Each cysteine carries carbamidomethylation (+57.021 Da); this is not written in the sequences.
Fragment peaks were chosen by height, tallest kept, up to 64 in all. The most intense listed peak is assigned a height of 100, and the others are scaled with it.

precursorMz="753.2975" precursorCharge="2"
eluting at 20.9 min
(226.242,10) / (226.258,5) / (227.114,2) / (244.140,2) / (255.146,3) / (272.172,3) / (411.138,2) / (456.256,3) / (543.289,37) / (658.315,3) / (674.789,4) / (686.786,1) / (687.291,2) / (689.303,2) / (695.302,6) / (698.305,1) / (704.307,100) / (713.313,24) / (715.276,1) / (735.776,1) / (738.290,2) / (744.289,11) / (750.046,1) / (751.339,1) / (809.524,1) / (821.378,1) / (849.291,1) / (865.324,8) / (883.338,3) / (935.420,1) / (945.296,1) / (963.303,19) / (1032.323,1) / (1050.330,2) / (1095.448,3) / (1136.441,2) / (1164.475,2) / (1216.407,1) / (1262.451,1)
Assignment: SRS(ph)CNYDSPSPR
ID confidence: 99%
Mods: phosphorylation on S3
Precursor error: +2.5 ppm
Backbone bonds with an ion: 8 of 11
Assignments: parent-H3PO4++ 704.307, y5 543.289, b7 963.303, parent-H2O++ 744.289, b7-H3PO4 865.324, y4 456.256, y2-NH3 255.146, y9 1095.448, y6 658.315, y2 272.172, b3 411.138, y10-H3PO4 1164.475, b2-NH3 227.114, b2 244.140, b8 1050.330, b10-H3PO4 1136.441, y7 821.378, y8 935.420, b7-H2O 945.296, y10 1262.451, b10-H2O 1216.407, b8-H2O 1032.323

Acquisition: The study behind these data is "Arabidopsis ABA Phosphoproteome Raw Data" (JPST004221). Source organism: Arabidopsis thaliana. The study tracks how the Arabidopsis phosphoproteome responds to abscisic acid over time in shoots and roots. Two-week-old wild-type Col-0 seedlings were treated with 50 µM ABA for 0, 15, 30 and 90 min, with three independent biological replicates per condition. Sample details: strain: Col-0; genotype: wild type; material: shoot; treatment: abscisic acid (ABA); dose: 50 µM; time: 90 min; extract: phosphopeptide enrichment (HAMMOC). Enzyme: trypsin. Instrument used: Q Exactive. Fragmentation used: HCD.